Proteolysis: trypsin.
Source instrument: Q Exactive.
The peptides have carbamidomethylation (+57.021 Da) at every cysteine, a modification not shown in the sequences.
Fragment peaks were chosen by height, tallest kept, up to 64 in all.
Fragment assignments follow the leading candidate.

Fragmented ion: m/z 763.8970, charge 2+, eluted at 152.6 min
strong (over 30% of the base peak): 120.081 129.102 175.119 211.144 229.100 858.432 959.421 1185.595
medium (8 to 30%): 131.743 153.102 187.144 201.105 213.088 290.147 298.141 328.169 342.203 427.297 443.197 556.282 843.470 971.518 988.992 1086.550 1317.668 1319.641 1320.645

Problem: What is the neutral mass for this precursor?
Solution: (m/z − 1.00728) × 2 = 1525.779 Da.

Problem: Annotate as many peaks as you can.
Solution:
y1 +R: 175.119
y2 +D: 290.147
y8: 858.432
y9 +L: 971.518
y10 +D: 1086.550
b2 +IP: 211.144
b5 +MVD: 556.282
internal PM-CO: 201.105
internal PM: 229.100
internal PMV: 328.169
internal PMVD: 443.197

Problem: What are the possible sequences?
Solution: IPMVDLPLGATEDR
Certainty: 0.99

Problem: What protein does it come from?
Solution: Mg-protoporphyrin IX chelatase (chlI, A0T0B5, Phaeodactylum tricornutum), residues 104 to 117 (other genes whose proteins hold it: 2).